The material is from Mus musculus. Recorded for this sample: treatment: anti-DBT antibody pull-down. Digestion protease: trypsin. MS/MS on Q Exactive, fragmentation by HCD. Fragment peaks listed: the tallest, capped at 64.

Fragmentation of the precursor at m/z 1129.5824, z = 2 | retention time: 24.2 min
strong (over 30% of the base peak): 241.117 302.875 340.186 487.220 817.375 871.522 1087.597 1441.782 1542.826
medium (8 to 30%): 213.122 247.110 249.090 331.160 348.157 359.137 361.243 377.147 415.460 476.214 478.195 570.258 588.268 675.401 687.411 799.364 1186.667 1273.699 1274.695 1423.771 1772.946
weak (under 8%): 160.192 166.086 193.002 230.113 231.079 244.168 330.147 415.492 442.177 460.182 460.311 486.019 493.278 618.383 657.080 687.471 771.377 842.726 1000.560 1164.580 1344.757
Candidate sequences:
1. [Acetyl]-DVVMTQTPASVSEPVGGTVTIK - confident, 99%
PTMs: acetylation on the N-terminus
Molecular formula: C97H164N24O35S
Calculated monoisotopic mass: 2257.1512 Da
Precursor error: -0.4 ppm
Intensity explained: 57%
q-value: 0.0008
Residues the ladder does not order: D1-M4, P8-A9, P14-V15, G17-T18, T20-K22
Annotation: 230.113: int. TQ, 331.160: int. TQT, 361.243: y3, 460.311: y4, 487.220: b4, 570.258: b5-H2O, 588.268: b5, 618.383: y6, 675.401: y7, 799.364: b7-H2O, 817.375: b7, 871.522: y9, 1000.560: y10, 1087.597: y11, 1186.667: y12, 1273.699: y13, 1274.695: y13 iso1, 1423.771: y15-H2O, 1441.782: y15, 1542.826: y16